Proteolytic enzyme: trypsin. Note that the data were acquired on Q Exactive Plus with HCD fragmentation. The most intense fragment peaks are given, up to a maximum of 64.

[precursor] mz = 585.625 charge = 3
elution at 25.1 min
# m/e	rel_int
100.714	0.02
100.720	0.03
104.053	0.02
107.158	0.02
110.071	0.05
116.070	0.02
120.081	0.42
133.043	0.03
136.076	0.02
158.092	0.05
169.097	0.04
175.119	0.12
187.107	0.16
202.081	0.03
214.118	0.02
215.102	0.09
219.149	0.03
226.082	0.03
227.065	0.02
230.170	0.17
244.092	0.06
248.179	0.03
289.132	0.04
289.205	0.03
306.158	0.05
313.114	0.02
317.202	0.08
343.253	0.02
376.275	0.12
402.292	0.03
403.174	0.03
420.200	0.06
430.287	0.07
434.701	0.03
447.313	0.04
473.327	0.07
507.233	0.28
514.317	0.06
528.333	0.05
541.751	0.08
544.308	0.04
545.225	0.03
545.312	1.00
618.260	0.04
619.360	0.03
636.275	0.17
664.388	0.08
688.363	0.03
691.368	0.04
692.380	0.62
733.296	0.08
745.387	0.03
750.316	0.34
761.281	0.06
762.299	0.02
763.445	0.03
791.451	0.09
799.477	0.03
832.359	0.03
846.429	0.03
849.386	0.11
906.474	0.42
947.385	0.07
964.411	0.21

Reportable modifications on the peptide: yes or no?
Yes. Modification(s): a TMT 6/10/11-plex tag on the N-terminus.

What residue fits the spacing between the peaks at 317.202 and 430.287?
The difference is 113.085, which corresponds to leucine or isoleucine (L/I), residue mass 113.084.

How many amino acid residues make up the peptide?
It has 13 residues.

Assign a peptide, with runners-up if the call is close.
[+229.1629]-SIDFVDVNESNMR
Match confidence: firm, 99%

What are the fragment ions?
m/z 175.119: y(1)+ +R
m/z 306.158: y(2)+ +M
m/z 420.200: y(3)+ +N
m/z 507.233: y(4)+ +S
m/z 636.275: y(5)+ +E
m/z 750.316: y(6)+ +N
m/z 849.386: y(7)+ +V
m/z 964.411: y(8)+ +D
m/z 317.202: b(1)+ +[+229.1629]-S
m/z 430.287: b(2)+ +I
m/z 545.312: b(3)+ +D
m/z 692.380: b(4)+ +F
m/z 791.451: b(5)+ +V
m/z 906.474: b(6)+ +D
m/z 158.092: y(1)-NH3+
m/z 289.132: y(2)-NH3+
m/z 403.174: y(3)-NH3+
m/z 618.260: y(5)-H2O+
m/z 733.296: y(6)-NH3+
m/z 832.359: y(7)-NH3+
m/z 947.385: y(8)-NH3+
m/z 289.205: a(1)+
m/z 402.292: a(2)+
m/z 664.388: a(4)+
m/z 187.107: int. VD-CO
m/z 202.081: int. SN
m/z 214.118: int. VN
m/z 215.102: int. VD
m/z 226.082: int. NE-H2O
m/z 244.092: int. NE
m/z 104.053: imm(M)
m/z 120.081: imm(F)
m/z 230.170: tag ion

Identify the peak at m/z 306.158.
The ion y(2)+ gives the peak at m/z 306.158; it corresponds to the last 2 residues (MR), charge 1+.

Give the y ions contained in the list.
y1, y2, y3, y4, y5, y6, y7 and y8.